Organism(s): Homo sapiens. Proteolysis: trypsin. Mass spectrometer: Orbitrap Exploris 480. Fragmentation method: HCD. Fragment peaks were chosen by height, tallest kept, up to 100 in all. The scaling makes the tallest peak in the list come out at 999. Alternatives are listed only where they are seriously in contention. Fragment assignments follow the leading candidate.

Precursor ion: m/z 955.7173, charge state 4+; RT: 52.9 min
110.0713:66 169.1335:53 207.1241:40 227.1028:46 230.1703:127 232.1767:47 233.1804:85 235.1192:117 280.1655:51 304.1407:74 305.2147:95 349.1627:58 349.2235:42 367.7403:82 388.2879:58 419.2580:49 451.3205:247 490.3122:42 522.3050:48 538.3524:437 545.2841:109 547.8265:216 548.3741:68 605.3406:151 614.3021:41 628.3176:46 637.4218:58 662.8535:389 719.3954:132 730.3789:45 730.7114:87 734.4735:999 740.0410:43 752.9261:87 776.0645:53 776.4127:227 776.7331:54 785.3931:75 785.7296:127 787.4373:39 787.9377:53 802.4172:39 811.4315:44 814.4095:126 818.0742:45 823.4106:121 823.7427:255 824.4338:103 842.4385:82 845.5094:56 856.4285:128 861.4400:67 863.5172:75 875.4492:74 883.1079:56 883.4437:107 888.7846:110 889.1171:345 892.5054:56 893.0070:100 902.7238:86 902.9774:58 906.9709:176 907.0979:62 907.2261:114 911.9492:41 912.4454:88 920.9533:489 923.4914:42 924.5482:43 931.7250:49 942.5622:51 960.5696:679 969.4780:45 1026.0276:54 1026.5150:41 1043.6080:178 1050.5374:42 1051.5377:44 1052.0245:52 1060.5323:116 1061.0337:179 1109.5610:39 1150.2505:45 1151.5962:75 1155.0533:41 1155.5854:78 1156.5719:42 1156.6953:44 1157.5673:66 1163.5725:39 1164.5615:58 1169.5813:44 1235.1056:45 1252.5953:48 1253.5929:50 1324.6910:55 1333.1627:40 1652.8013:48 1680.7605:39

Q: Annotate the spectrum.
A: 734.4735 is y4; 960.5696 is y6; 920.9533 is b10^2; 538.3524 is y2; 662.8535 is b6^2; 451.3205 is y1; 776.4127 is b8^2; 547.8265 is b4^2; 1061.0337 is b13-H3PO4^2 isotope; 1043.6080 is y7-H3PO4; 605.3406 is b5^2; 719.3954 is b7^2; 856.4285 is b9^2; 235.1192 is internal-PH; 1060.5323 is b13-H3PO4^2; 305.2147 is tag ion; 912.4454 is b10-NH3^2; 752.9261 is y11-H3PO4^2; 367.7403 is y4^2; 863.5172 is y5; 110.0713 is immonium H; 349.1627 is internal-PHN; 637.4218 is y3; 845.5094 is y5-H2O; 1324.6910 is b6; 1026.0276 is b12^2; 942.5622 is y6-H2O; 419.2580 is b1; 522.3050 is y7-H3PO4^2; 227.1028 is internal-EP; 969.4780 is b11^2; 1156.6953 is y8-H3PO4; 490.3122 is b3^2; 911.9492 is b10-H2O^2; 207.1241 is internal-PH-CO

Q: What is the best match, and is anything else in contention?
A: [TMTpro]-NK[TMTpro]QDDDLNC[Carbamidomethyl]EPLS[Phospho]PHNIT[Phospho]PEPVSK[TMTpro]
Match confidence: 0.99

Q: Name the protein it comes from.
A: Activating transcription factor 7-interacting protein 1 (ATF7IP, Q6VMQ6), residues 101 to 124.

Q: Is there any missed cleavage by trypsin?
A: It contains 1, located after K2.

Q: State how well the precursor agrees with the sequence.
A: Theoretical m/z = 955.7175, thus error = -0.2 ppm.